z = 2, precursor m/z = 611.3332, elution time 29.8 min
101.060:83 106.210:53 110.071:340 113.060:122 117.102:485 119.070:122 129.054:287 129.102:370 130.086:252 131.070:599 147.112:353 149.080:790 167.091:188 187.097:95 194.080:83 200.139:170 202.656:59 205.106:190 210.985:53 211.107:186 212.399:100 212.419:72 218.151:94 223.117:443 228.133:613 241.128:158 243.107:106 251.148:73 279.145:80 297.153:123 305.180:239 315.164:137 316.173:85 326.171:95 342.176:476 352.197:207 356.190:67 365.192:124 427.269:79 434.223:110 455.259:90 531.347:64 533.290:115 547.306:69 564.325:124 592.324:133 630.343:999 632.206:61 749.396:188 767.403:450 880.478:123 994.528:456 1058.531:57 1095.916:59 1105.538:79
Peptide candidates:
1) VQNIHPVESAK, confident, 99%
Mods: none; Precursor mass error: +0.4 ppm; Bond coverage: 9 of 10; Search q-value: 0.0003; Protein's organism: Homo sapiens; Observed mass: 1220.652 Da; Order not fixed by the main ion series: V1-Q2
Peak identities:
- 110.071: imm(H)
- 129.102: y1-H2O
- 130.086: y1-NH3
- 147.112: y1
- 200.139: a2
- 211.107: b2-NH3
- 218.151: y2
- 228.133: b2
- 243.107: internal-QN
- 251.148: internal-IH
- 305.180: y3
- 326.171: internal-PVE
- 342.176: b3
- 356.190: internal-QNI
- 365.192: internal-NIH
- 434.223: y4
- 455.259: b4
- 533.290: y5
- 564.325: a5
- 592.324: b5
- 630.343: y6
- 749.396: y7-H2O
- 767.403: y7
- 880.478: y8
- 994.528: y9
- 1058.531: b10-NH3

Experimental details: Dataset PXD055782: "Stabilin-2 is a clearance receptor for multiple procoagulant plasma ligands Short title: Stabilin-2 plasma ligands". Sample from Homo sapiens. The study looks for plasma proteins cleared by the receptor stabilin-2, whose damaging variants are linked to venous thrombosis. Cells stably expressing stabilin-2 fused to TurboID were incubated with human plasma and biotin. Biotinylated proteins from endocytic vesicles were purified on streptavidin and identified by mass spectrometry to find stabilin-2 specific ligands. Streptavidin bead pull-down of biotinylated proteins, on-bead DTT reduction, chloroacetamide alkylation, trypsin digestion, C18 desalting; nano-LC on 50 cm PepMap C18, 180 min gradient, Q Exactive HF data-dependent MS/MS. The sample: material: cultured cells incubated with human plasma; treatment: human plasma and biotin (TurboID proximity labeling); extract: streptavidin pull-down of biotinylated proteins. Proteins were proteolysed with trypsin. The peptide ions were fragmented by HCD.